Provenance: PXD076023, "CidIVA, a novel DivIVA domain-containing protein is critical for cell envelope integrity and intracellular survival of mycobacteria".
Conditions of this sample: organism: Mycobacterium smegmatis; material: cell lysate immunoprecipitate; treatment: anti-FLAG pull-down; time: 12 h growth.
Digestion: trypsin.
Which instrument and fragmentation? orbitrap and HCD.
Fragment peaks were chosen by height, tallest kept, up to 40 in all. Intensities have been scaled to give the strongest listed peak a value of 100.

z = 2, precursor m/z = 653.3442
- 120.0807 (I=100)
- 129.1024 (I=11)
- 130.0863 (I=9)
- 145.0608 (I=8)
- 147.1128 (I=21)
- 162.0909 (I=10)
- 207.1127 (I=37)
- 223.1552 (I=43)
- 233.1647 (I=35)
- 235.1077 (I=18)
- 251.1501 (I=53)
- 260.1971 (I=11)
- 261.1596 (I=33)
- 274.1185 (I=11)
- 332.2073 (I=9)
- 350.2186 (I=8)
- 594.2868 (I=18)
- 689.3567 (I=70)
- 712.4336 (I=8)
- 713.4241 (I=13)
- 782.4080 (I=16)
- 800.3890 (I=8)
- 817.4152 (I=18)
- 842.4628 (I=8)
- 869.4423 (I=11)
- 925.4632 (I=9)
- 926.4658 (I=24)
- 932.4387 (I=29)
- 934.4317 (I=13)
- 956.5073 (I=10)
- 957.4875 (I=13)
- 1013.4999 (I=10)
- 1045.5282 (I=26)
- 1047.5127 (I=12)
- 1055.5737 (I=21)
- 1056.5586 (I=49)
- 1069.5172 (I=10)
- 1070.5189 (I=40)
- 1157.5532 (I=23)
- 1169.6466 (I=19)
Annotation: immonium F (120.0807), a2 (233.1647), b2 (261.1596), y7 (689.3567), y8-17 (800.3890), y8 (817.4152), y9 (932.4387), y10 (1045.5282)
Possible identities: {"FLLDQPTTSAGR": "90%"}
Formula: C57H92N16O19 | Calculated monoisotopic mass: 1304.6725 Da | Explained intensity: 35% | Bond coverage: 4 of 11 | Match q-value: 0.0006 | Precursor neutral mass: 1304.674 Da | Order taken from the database: F1-L2, P6-R12
Further peaks fit a co-eluting peptide: HLVDEPQNLIK (2+), giving y1 (147.1128), b2 (251.1501), y2 (260.1971), b3 (350.2186), b5 (594.2868), y6 (712.4336), y8 (956.5073), y9 (1055.5737)